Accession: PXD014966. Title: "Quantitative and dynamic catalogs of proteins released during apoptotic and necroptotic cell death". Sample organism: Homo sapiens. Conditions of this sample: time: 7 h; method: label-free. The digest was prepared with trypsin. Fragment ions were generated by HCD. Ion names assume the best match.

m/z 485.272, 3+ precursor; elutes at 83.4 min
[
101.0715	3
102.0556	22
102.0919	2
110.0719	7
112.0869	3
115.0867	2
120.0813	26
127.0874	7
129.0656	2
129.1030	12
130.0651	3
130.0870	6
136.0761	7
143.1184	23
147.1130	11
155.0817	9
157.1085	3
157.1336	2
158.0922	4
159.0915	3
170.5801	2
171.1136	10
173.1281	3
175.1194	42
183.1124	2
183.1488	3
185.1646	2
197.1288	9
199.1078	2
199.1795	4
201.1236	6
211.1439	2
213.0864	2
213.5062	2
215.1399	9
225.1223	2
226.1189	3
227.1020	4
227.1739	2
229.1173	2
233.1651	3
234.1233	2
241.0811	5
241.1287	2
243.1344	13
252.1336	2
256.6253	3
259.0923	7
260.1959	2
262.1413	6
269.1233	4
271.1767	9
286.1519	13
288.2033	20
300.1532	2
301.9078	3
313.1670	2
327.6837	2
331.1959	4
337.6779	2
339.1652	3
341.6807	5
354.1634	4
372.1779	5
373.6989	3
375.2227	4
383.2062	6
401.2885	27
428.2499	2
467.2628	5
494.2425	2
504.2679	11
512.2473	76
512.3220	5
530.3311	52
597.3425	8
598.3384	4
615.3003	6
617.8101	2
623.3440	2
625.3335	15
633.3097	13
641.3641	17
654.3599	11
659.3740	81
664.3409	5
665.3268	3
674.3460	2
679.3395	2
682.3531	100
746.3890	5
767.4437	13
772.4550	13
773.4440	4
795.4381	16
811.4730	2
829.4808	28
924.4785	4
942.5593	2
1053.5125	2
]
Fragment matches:
ion	m/z
y1	175.1194
y2	288.2033
y3	401.2885
y4	530.3311
y5	659.3740
y6	772.4550
b2	286.1519
b6	682.3531
b6++	341.6807
b7	795.4381
b8	924.4785
y1-H2O	157.1085
y1-NH3	158.0922
y2-NH3	271.1767
y4-H2O	512.3220
y5-H2O	641.3641
b2-NH3	269.1233
b6-H2O	664.3409
b6-NH3	665.3268
a6	654.3599
a7	767.4437
int LP-CO	183.1488
int LL-CO	199.1795
int LP	211.1439
int EL-CO	215.1399
int EL-H2O	225.1223
int LL	227.1739
int EE-H2O	241.0811
int EL	243.1344
int EE	259.0923
int LEE	372.1779
Imm-E	102.0556
Imm-R-NH3	112.0869
Match: REGELPLEELLR
Assignment confidence: 0.98
Mods: none
Chemical formula: C63H108N18O21
Monoisotopic mass: 1452.7936 Da
Intensity explained: 55%
Backbone bonds with an ion: 7 of 11
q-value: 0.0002
From protein: Helicase SRCAP (SRCAP, Q6ZRS2)
Neutral mass: 1452.794 Da
Order taken from the database: R1-E2, G3-P6